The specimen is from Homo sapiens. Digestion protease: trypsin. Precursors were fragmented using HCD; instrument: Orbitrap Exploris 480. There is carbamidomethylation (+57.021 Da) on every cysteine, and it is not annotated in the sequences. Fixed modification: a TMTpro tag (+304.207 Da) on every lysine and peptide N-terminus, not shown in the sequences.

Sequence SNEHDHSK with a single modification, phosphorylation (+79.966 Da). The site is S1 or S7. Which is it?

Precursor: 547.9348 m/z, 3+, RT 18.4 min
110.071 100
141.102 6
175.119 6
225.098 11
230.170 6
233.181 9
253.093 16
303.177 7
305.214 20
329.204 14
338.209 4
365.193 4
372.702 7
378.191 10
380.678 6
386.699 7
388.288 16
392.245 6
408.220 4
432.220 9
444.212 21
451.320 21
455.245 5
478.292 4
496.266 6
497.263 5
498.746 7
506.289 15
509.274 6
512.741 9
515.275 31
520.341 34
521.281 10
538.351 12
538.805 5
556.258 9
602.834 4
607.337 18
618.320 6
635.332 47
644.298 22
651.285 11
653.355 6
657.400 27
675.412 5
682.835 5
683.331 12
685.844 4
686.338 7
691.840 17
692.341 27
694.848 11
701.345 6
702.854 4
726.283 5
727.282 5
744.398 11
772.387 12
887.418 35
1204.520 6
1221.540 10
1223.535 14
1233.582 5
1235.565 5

Position of the modification: S7. Written out: SNEHDHS(+79.97)K. The evidence from b2 at 506.289, b3 at 635.332 and b5 at 887.418 fits S7 and not S1.

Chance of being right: 0.99
Peak identities: Imm-H 110.071, int(HD-CO) 225.098, int(HD) 253.093, tag ion 305.214, y3-H3PO4²⁺ 329.204, y3²⁺ 378.191, b4²⁺ 386.699, b1 392.245, b5²⁺ 444.212, y1 451.320, y5-H3PO4²⁺ 455.245, a2 478.292, b2 506.289, b6²⁺ 512.741, parent-H3PO4³⁺ 515.275, y2-H3PO4 520.341, a3 607.337, y2 618.320, b3 635.332, y3-H3PO4 657.400, a4 744.398, b4 772.387, b5 887.418